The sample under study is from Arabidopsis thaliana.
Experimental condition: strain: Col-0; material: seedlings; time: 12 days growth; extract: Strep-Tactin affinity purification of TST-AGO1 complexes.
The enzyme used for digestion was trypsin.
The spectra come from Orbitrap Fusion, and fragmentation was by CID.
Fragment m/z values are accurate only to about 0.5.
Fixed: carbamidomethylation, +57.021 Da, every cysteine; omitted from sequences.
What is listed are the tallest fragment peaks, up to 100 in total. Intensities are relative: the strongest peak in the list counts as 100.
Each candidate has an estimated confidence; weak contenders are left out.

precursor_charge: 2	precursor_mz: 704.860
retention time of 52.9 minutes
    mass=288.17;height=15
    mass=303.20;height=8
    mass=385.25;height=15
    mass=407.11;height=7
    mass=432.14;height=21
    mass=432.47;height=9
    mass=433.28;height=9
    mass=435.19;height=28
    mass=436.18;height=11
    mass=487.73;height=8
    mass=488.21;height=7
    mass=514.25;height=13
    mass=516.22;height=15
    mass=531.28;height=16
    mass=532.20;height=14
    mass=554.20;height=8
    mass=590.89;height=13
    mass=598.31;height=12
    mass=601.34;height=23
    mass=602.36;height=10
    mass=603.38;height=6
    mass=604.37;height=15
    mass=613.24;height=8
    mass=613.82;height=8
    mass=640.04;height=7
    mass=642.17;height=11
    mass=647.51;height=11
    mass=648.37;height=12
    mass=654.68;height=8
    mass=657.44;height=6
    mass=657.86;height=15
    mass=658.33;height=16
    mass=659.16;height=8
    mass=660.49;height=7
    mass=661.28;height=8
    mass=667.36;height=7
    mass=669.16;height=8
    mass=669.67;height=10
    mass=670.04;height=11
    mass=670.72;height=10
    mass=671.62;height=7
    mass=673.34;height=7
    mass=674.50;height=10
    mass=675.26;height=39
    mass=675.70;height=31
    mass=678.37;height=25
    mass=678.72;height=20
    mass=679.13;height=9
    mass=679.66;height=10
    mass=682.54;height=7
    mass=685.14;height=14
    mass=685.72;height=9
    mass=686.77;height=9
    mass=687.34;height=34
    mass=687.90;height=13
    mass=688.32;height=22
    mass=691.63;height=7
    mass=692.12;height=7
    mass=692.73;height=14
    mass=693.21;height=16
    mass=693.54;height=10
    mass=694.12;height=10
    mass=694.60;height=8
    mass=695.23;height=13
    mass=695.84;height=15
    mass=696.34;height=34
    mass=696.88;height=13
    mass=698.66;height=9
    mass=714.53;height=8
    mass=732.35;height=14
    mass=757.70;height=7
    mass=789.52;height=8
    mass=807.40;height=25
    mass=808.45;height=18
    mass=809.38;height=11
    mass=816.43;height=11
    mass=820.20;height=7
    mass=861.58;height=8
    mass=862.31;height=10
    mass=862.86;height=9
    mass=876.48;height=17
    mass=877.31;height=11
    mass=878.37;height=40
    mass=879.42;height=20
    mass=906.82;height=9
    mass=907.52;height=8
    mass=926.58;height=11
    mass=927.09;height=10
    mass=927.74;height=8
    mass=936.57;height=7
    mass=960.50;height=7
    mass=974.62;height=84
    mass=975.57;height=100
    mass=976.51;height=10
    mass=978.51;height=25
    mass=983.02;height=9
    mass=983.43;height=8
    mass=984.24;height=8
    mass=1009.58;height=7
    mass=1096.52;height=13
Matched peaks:
* 385.25 = y3 +PLR
* 601.34 = y5 +SE
* 714.53 = y6 +I
* 974.62 = y8 +PY
* 435.19 = b4
* 695.23 = b6 +PY
* 407.11 = a4
* 667.36 = a6
* 288.17 = y2 or b3-H2O
* 514.25 = y4 or b5-H2O
* 695.84 = parent-H2O++
* 436.18 = b4 M+1
* 602.36 = y5 M+1
Candidates:
* FSAEPYISEPLR: 99%
Elemental formula: C65H97N15O20; Share of listed intensity explained: 18%; Cleavages seen: 4 of 11; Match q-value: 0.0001; Order taken from the database: F1-E4, P5-Y6, S8-E9, P10-R12